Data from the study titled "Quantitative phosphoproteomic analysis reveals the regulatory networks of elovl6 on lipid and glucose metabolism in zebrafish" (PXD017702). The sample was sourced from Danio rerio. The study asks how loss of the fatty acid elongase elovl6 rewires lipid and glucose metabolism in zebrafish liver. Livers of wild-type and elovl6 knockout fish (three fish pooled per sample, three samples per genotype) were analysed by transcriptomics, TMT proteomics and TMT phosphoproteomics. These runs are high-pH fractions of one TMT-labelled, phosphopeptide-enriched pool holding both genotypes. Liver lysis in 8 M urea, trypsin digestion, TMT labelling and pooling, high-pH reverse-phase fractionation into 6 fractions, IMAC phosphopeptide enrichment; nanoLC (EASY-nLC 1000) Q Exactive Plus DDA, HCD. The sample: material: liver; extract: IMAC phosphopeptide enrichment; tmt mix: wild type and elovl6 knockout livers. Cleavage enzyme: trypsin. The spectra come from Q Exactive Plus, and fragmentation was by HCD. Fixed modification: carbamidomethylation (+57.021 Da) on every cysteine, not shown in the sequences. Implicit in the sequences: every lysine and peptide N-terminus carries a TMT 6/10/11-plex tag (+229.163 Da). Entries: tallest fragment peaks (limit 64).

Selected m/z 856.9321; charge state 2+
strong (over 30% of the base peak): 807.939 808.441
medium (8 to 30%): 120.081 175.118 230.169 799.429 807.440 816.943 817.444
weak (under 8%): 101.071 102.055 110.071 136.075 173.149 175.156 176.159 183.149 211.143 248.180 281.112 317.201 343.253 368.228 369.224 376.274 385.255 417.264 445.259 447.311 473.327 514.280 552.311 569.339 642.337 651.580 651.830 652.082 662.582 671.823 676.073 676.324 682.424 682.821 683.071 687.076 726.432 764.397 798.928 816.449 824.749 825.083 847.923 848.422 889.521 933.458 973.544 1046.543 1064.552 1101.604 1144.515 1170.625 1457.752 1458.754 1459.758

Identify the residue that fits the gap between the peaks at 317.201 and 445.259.
The residue mass of glutamine (Q) is 128.059, which matches the gap of 128.058.

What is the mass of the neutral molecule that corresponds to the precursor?
Result 1711.850 Da; calc: (m/z − 1.00728) × 2.

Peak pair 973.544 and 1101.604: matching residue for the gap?
The separation is 128.060, consistent with glutamine (Q) at residue mass 128.059.

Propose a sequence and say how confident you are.
SQS[Phospho]QGSFLPSPIR
Estimated probability: 0.99
Also possible: none

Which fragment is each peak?
175.118	y(1)
385.255	y(3)
569.339	y(5)
682.424	y(6)
973.544	y(9)
1101.604	y(10)
317.201	b(1)
445.259	b(2)
1144.515	b(8)
368.228	y(3)-NH3
552.311	y(5)-NH3
1170.625	y(11)-H3PO4
514.280	b(3)-H3PO4
642.337	b(4)-H3PO4
933.458	b(7)-H3PO4
1046.543	b(8)-H3PO4
417.264	a(2)
807.939	precursor-H3PO4++
847.923	precursor-H2O++
848.422	precursor-NH3++
101.071	imm(Q)
120.081	imm(F)
230.169	intact tag
808.441	precursor-H3PO4++ iso1

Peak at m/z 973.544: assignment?
The m/z 973.544 peak is y(9), meaning the last 9 residues (GSFLPSPIR), charge 1+.